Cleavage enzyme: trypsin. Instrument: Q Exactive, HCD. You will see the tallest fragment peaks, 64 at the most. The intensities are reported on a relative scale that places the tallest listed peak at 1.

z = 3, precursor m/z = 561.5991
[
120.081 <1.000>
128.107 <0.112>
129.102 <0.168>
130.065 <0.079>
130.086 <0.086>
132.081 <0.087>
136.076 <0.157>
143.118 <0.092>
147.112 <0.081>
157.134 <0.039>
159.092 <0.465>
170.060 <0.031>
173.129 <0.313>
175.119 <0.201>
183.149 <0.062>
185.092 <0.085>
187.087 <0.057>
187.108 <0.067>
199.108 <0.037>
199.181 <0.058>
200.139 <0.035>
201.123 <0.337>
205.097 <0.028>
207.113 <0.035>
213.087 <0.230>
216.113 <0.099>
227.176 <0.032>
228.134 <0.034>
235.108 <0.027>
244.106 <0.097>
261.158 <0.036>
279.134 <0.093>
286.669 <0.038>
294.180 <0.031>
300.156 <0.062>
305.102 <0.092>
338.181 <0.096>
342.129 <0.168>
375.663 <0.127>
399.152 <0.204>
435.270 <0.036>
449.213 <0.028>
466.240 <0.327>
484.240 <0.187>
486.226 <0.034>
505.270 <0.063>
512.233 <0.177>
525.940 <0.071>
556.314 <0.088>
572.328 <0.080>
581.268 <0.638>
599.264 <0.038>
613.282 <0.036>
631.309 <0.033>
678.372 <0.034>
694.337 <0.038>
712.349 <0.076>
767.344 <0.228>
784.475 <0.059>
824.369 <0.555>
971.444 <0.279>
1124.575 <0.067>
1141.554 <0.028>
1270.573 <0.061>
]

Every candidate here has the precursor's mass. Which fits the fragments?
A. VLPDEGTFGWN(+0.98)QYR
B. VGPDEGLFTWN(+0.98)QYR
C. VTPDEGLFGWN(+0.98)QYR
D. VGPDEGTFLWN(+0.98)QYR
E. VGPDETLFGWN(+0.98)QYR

Answer: C (VTPDEGLFGWN(+0.98)QYR).

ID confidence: 0.99
Explained peaks: 175.119 (y1+), 338.181 (y2+), 466.240 (y3+), 581.268 (y4+), 767.344 (y5+), 824.369 (y6+), 971.444 (y7+), 486.226 (y7++), 1141.554 (y9+), 1270.573 (y10+), 201.123 (b2+), 599.264 (b6+), 712.349 (b7+), 449.213 (y3-NH3+), 375.663 (y5-NH3++), 694.337 (b7-H2O+), 173.129 (a2+), 185.092 (internal-PD-CO), 199.108 (internal-TP), 205.097 (internal-FG), 213.087 (internal-PD), 216.113 (internal-GW-CO), 244.106 (internal-GW), 261.158 (internal-LF), 300.156 (internal-EGL), 342.129 (internal-PDE), 399.152 (internal-PDEG), 512.233 (internal-PDEGL), 120.081 (imm(F)), 136.076 (imm(Y)), 159.092 (imm(W))